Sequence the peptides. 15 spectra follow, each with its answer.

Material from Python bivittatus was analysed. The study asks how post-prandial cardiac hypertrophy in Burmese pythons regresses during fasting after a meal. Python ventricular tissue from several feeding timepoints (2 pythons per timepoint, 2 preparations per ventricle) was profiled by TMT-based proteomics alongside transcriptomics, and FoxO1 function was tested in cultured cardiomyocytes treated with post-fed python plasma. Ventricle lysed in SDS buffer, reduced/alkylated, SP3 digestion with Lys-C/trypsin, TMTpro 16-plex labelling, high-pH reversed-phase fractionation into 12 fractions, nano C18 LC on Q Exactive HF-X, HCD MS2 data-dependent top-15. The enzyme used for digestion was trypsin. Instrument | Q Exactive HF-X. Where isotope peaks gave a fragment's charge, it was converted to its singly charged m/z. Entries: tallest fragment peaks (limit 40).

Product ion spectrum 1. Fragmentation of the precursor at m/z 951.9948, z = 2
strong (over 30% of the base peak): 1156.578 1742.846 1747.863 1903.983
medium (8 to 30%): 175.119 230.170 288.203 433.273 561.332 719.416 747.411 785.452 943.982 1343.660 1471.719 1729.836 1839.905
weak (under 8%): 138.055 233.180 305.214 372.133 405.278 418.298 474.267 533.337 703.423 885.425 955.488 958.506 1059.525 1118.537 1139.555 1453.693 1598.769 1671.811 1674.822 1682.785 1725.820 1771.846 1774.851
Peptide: (+304.21)-QQWPNC(+57.02)PTIGEIR 0.99
Calculated mass: 1901.9743 Da
Precursor error: +0.4 ppm
Bond coverage: 9 of 12
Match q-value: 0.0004
Organism: Python bivittatus
Residues whose order the peaks leave open: P7-I9, G10-E11
Explained peaks:
ion	m/z
y1	175.119
y2	288.203
intact tag	305.214
int(PNC(+57.02))	372.133
a1	405.278
b1	433.273
y4	474.267
a2	533.337
b2	561.332
a3	719.416
b3	747.411
y7	785.452
b5	958.506
y9	1059.525
b6	1118.537
y10-NH3	1139.555
y10	1156.578
y12-NH3	1453.693
b11-NH3	1598.769

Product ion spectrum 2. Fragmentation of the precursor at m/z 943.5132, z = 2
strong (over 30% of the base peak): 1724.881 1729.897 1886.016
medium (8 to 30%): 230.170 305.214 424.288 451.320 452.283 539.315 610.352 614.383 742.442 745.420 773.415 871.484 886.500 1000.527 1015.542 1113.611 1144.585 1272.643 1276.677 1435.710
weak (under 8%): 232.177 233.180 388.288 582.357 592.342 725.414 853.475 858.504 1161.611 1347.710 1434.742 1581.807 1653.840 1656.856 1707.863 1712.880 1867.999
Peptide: (+304.21)-FSAYLEEQYK(+304.21) 0.99
Calculated mass: 1885.0119 Da
Precursor error: -0.0 ppm
Bond coverage: 9 of 9
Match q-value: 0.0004
Organism: Python bivittatus
Residues whose order the peaks leave open: none
Explained peaks:
ion	m/z
intact tag	305.214
a1	424.288
y1	451.320
b1	452.283
b2	539.315
a3	582.357
b3-H2O	592.342
b3	610.352
y2	614.383
y3-NH3	725.414
y3	742.442
a4	745.420
b4	773.415
y4-H2O	853.475
a5	858.504
y4	871.484
b5	886.500
y5	1000.527
b6	1015.542
y6	1113.611
b7	1144.585
b8	1272.643
y7	1276.677
y8	1347.710
y9	1434.742
b9	1435.710
prec	1886.016

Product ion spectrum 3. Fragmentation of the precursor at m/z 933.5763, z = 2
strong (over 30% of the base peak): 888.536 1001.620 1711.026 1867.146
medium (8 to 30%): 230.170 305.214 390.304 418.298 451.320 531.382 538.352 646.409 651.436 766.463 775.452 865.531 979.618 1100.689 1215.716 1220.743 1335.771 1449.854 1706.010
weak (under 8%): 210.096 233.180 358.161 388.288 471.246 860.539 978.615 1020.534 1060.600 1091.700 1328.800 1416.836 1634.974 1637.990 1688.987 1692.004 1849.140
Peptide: (+304.21)-LIDELIVDLSK(+304.21) 0.99
Calculated mass: 1865.1371 Da
Precursor error: +0.5 ppm
Bond coverage: 10 of 10
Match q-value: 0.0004
Organism: Python bivittatus
Residues whose order the peaks leave open: none
Explained peaks:
ion	m/z
intact tag	305.214
int(IDE)	358.161
a1	390.304
b1	418.298
y1	451.320
int(IDEL)	471.246
b2	531.382
y2	538.352
b3	646.409
y3	651.436
y4	766.463
b4	775.452
a5	860.539
y5	865.531
b5	888.536
y6	978.615
b6	1001.620
y7	1091.700
b7	1100.689
b8	1215.716
y8	1220.743
b9	1328.800
y9	1335.771

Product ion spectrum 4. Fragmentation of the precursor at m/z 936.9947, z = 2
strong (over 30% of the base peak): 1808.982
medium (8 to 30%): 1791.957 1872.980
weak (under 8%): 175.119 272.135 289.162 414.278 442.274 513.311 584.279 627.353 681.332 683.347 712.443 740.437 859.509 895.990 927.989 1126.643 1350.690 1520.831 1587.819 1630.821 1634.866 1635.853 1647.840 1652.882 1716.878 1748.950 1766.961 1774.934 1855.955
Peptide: (+304.21)-HANIFM(+15.99)RPPAENR 0.90
Calculated mass: 1871.9749 Da
Precursor error: -0.0 ppm
Bond coverage: 7 of 12
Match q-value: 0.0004
Organism: Python bivittatus
Residues whose order the peaks leave open: F5-R7, P8-E11
Explained peaks:
ion	m/z
y1	175.119
y2-NH3	272.135
y2	289.162
a1	414.278
b1	442.274
b2	513.311
b3	627.353
y6	683.347
a4	712.443
b4	740.437
prec-H2O 2+	927.989
b7-CH4SO	1126.643
b11-CH4SO	1520.831
b12-CH4SO	1634.866
prec	1872.980

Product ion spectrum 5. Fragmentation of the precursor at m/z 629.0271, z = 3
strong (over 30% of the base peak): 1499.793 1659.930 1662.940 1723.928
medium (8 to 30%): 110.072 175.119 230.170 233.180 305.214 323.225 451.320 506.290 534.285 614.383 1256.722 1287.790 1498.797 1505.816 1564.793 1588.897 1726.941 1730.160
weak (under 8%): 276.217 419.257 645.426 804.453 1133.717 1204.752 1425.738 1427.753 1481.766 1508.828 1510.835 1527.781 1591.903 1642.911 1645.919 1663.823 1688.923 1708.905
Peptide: (+304.21)-NDM(+15.99)ASK(+304.21)YK(+304.21) 0.90
Calculated mass: 1884.0597 Da
Precursor error: -0.1 ppm
Bond coverage: 6 of 7
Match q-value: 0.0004
Organism: Python bivittatus
Residues whose order the peaks leave open: S5-K6
Explained peaks:
ion	m/z
intact tag	305.214
b1	419.257
y1	451.320
a2	506.290
b2	534.285
y2	614.383
y4	1133.717
y5	1204.752
y6-CH4SO	1287.790

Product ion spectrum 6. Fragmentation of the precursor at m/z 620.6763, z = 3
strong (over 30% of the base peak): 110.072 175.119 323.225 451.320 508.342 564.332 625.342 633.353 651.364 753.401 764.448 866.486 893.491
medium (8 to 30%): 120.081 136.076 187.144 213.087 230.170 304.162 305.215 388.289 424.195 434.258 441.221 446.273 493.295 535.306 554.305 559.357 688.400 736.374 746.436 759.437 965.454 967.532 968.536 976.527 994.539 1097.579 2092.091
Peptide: (+304.21)-STASLETLQALHER 0.99
Calculated mass: 1859.0073 Da
Precursor error: -0.1 ppm
Bond coverage: 12 of 13
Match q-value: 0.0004
Organism: Python bivittatus
Residues whose order the peaks leave open: S1-T2
Explained peaks:
ion	m/z
imm H	110.072
y1	175.119
y2	304.162
intact tag	305.215
y3-NH3	424.195
y3	441.221
b2	493.295
y4	554.305
b3	564.332
y5	625.342
b4-H2O	633.353
b4	651.364
y6-NH3	736.374
b5-H2O	746.436
y6	753.401
b5	764.448
y7	866.486
b6	893.491
y8	967.532
b7-H2O	976.527
b7	994.539

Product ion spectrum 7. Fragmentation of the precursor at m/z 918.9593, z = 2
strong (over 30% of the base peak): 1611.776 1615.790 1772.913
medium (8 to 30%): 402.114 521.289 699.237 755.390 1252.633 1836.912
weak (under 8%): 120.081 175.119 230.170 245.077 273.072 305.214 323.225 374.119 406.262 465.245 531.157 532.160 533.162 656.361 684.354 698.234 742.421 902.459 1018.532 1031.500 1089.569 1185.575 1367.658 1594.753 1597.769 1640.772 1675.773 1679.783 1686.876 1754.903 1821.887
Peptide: (+304.21)-TDYAFEM(+15.99)AVSNIR 0.90
Calculated mass: 1835.9048 Da
Precursor error: -0.4 ppm
Bond coverage: 7 of 12
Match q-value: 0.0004
Organism: Python bivittatus
Residues whose order the peaks leave open: M7-I12
Explained peaks:
ion	m/z
imm F	120.081
y1	175.119
intact tag	305.214
b1	406.262
b2	521.289
a3	656.361
b3	684.354
y7-CH4SO	742.421
b4	755.390
b5	902.459
y9-CH4SO	1018.532
b6	1031.500
y10-CH4SO	1089.569
b8-CH4SO	1185.575
y11-CH4SO	1252.633
y12-CH4SO	1367.658
prec	1836.912

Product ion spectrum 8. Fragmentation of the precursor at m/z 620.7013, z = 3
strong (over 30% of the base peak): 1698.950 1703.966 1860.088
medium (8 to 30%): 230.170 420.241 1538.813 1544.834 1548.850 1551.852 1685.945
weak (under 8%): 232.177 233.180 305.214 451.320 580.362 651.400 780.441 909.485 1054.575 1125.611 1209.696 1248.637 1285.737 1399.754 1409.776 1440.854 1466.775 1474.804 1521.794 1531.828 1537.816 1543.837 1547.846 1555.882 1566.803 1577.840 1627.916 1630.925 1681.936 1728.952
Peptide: (+304.21)-DVK(+304.21)EEAEK(+304.21) 0.90
Calculated mass: 1859.0822 Da
Precursor error: -0.1 ppm
Bond coverage: 6 of 7
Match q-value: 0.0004
Organism: Python bivittatus
Residues whose order the peaks leave open: V2-K3
Explained peaks:
ion	m/z
intact tag	305.214
b1	420.241
y1	451.320
y2	580.362
y3	651.400
y4	780.441
y5	909.485
b5	1209.696
b7	1409.776
y7	1440.854
prec	1860.088

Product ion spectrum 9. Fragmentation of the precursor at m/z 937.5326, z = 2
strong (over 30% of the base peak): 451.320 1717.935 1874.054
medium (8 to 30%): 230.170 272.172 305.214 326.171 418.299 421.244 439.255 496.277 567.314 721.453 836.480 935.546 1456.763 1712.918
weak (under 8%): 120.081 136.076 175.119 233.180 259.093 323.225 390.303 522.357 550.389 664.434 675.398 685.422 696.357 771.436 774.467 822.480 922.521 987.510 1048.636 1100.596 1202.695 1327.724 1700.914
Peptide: (+304.21)-IEQVLSEVLGTEPR 0.99
Calculated mass: 1873.0481 Da
Precursor error: +1.3 ppm
Bond coverage: 9 of 13
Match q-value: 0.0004
Organism: Python bivittatus
Residues whose order the peaks leave open: S6-E7, L9-E12
Explained peaks:
ion	m/z
y1	175.119
y2	272.172
intact tag	305.214
a1	390.303
b1	418.299
b3	675.398
y7	771.436
b4	774.467
y9	987.510
y10	1100.596
b8	1202.695
y12	1327.724
y13	1456.763
prec	1874.054

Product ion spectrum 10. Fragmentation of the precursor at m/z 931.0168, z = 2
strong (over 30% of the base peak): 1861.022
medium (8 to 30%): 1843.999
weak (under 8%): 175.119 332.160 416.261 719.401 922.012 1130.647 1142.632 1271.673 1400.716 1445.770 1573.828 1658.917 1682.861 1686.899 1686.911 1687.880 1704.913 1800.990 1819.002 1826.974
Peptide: (+304.21)-REELIANWEQIR 0.90
Calculated mass: 1860.0178 Da
Precursor error: +0.7 ppm
Bond coverage: 7 of 11
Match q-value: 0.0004
Organism: Python bivittatus
Residues whose order the peaks leave open: L4-N7, W8-E9
Explained peaks:
ion	m/z
y1	175.119
y3	416.261
b3	719.401
prec-H2O 2+	922.012
b7	1130.647
y9	1142.632
y10	1271.673
y11	1400.716
b9	1445.770
b10	1573.828
a11	1658.917
b11	1686.911
prec	1861.022

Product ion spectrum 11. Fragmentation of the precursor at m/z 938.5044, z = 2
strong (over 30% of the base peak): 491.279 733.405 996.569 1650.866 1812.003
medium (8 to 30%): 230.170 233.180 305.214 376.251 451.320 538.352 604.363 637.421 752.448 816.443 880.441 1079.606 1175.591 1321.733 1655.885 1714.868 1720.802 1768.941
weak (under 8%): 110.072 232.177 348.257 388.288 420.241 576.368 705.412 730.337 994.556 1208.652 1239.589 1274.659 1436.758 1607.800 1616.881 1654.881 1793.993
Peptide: (+304.21)-ADIEM(+15.99)PFDVSK(+304.21) 0.99
Calculated mass: 1874.9945 Da
Precursor error: -0.1 ppm
Bond coverage: 9 of 10
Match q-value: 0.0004
Organism: Python bivittatus
Residues whose order the peaks leave open: P6-F7
Explained peaks:
ion	m/z
intact tag	305.214
a1	348.257
b1	376.251
y1	451.320
b2	491.279
y2	538.352
a3	576.368
b3	604.363
y3	637.421
a4	705.412
b4	733.405
y4	752.448
b5-CH4SO	816.443
b5	880.441
y6	996.569
y7-CH4SO	1079.606
b8-CH4SO	1175.591
y8-CH4SO	1208.652
b8	1239.589
b9-CH4SO	1274.659
y9-CH4SO	1321.733
y10-CH4SO	1436.758

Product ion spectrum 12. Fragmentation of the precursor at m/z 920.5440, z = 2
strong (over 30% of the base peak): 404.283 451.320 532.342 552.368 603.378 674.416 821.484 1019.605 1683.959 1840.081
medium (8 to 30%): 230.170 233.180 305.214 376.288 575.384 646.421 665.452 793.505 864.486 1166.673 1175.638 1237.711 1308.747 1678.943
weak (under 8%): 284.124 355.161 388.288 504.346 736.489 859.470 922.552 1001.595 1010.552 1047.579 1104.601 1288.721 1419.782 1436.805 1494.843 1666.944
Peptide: (+304.21)-VQAAFPEGALTK(+304.21) 0.99
Calculated mass: 1839.0751 Da
Precursor error: -0.9 ppm
Bond coverage: 11 of 11
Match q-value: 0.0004
Organism: Python bivittatus
Residues whose order the peaks leave open: none
Explained peaks:
ion	m/z
int(PEG)	284.124
intact tag	305.214
int(PEGA)	355.161
a1	376.288
b1	404.283
y1	451.320
a2	504.346
b2	532.342
y2	552.368
a3	575.384
b3	603.378
a4	646.421
y3	665.452
b4	674.416
y4	736.489
y5	793.505
b5	821.484
y6	922.552
y7-H2O	1001.595
y7	1019.605
b7	1047.579
b8	1104.601
y8	1166.673
b9	1175.638
y9	1237.711
b10	1288.721
y10	1308.747
y11-NH3	1419.782
y11	1436.805
prec	1840.081

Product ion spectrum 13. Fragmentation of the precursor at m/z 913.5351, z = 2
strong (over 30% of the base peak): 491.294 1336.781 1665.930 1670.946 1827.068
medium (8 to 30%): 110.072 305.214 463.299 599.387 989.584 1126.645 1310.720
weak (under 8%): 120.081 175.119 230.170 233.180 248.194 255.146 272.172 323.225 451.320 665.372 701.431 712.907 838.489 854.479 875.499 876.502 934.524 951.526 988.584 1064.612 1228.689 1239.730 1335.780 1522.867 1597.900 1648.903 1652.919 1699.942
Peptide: (+304.21)-WPIHLFETLLPR 0.99
Calculated mass: 1825.0575 Da
Precursor error: -1.0 ppm
Bond coverage: 7 of 11
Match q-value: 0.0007
Organism: Python bivittatus
Residues whose order the peaks leave open: P2-I3, F6-E7, T8-L10
Explained peaks:
ion	m/z
imm H	110.072
imm F	120.081
y1	175.119
y2-NH3	255.146
y2	272.172
intact tag	305.214
a1	463.299
b1	491.294
y5	599.387
b3	701.431
b4	838.489
y7	875.499
y8	988.584
b8-H2O	1310.720
y11	1335.780

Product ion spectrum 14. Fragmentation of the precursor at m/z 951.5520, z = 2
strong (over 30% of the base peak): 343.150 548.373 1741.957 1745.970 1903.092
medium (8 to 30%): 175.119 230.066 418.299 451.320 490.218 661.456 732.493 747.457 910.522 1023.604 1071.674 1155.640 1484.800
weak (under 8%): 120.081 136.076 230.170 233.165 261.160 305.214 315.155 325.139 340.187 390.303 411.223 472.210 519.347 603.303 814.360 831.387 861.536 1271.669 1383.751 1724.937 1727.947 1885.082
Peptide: (+304.21)-LTIDYLYSVILER 0.99
Calculated mass: 1901.0835 Da
Precursor error: +3.1 ppm
Bond coverage: 6 of 12
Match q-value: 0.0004
Organism: Python bivittatus
Residues whose order the peaks leave open: I3-D4, Y7-E12
Explained peaks:
ion	m/z
imm Y	136.076
y1	175.119
intact tag	305.214
a1	390.303
b1	418.299
b2	519.347
b4	747.457
b5	910.522
b6	1023.604
y9	1155.640
y11	1383.751
y12	1484.800

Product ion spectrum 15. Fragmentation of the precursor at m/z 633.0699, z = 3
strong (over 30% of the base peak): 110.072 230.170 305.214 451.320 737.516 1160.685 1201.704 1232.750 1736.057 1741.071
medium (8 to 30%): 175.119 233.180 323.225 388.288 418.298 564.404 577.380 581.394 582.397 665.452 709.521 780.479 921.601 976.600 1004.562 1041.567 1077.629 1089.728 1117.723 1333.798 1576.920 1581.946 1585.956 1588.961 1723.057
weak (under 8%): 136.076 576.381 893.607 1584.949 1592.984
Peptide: (+304.21)-K(+304.21)PSPVDTLK(+304.21) 0.99
Calculated mass: 1896.1866 Da
Precursor error: +0.7 ppm
Bond coverage: 6 of 8
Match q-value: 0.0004
Organism: Python bivittatus
Residues whose order the peaks leave open: P2-S3, P4-V5
Explained peaks:
ion	m/z
intact tag	305.214
y1	451.320
y2	564.404
y3	665.452
a1	709.521
b1	737.516
y4	780.479
a3	893.607
b3	921.601
y6	976.600
a5	1089.728
b5	1117.723
y8	1160.685
b6	1232.750
b7	1333.798